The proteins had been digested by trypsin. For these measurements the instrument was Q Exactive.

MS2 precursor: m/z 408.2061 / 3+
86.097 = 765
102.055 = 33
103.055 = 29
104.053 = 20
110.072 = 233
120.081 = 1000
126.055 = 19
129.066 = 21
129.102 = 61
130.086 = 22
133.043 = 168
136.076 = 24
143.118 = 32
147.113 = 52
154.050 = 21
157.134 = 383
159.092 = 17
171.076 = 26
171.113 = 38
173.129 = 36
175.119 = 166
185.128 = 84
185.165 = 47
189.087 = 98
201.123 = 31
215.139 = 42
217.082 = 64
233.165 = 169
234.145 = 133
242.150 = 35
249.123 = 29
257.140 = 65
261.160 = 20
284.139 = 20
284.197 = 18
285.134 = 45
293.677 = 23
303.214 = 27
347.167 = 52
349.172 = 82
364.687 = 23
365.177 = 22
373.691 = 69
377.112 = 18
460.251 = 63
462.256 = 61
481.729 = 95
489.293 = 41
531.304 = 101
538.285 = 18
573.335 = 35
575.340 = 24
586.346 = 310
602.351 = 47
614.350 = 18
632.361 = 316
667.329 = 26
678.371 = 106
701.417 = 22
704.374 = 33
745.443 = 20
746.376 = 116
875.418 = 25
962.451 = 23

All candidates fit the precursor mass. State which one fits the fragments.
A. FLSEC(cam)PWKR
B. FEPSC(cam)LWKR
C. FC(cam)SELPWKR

Result: A, FLSEC(cam)PWKR. Matching the b and y ions to the spectrum gives 11 for A, 3 for B and 5 for C.

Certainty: very high, 99%
Explained peaks: 86.097: immonium L/I; 102.055: immonium E; 120.081: immonium F; 133.043: immonium C(cam); 159.092: immonium W; 173.129: int(LS-CO); 175.119: y1; 189.087: int(SE-CO); 201.123: int(LS); 217.082: int(SE); 233.165: a2; 261.160: b2; 284.139: int(PW); 293.677: y4++; 303.214: y2; 365.177: y5-NH3++; 373.691: y5++; 377.112: int(SEC(cam)); 481.729: y7++; 489.293: y3; 586.346: y4; 746.376: y5; 875.418: y6; 962.451: y7
Probable co-eluting peptide: ALGLIDSK [z=2] - 147.113: y1; 185.128: b2; 234.145: y2; 242.150: b3; 349.172: y3; 462.256: y4; 575.340: y5; 632.361: y6; 745.443: y7